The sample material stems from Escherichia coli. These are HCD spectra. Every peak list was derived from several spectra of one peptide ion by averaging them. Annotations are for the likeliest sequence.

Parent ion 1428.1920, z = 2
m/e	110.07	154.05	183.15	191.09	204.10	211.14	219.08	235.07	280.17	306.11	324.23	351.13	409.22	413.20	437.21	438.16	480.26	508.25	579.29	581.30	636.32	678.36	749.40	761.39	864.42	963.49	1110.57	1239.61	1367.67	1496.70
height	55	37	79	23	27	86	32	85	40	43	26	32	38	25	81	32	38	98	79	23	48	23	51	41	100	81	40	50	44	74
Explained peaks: 204.10 (y2 +AN), 351.13 (y3 +M[Oxidation]), 438.16 (y4 +S), 761.39 (y7 +PLL), 437.21 (b4), 508.25 (b5 +A), 579.29 (b6 +A), 636.32 (b7 +G), 749.40 (b8 +L), 864.42 (b9 +D), 963.49 (b10 +V), 1110.57 (b11 +F), 1239.61 (b12 +E), 1367.67 (b13 +Q), 1496.70 (b14 +E), 409.22 (a4), 480.26 (a5), 183.15 (PL-28 internal), 191.09 (M[Oxidation]A-28 internal), 211.14 (PL internal), 219.08 (M[Oxidation]A internal), 235.07 (SM[Oxidation] internal), 306.11 (SM[Oxidation]A internal), 324.23 (PLL internal), 413.20 (DSPL internal), 110.07 (imm(H))
Match: GEIHAAGLDVFEQEPLSVDSPLLSM[Oxidation]AN
Estimated confidence: 99%
Monoisotopic mass: 2854.3695 Da
Share of listed intensity explained: 92%
Backbone bonds with an ion: 15 of 26
Protein's organism: Escherichia coli
Stretches of unproven order: G1-H4, P15-S20, P21-L23, A26-N27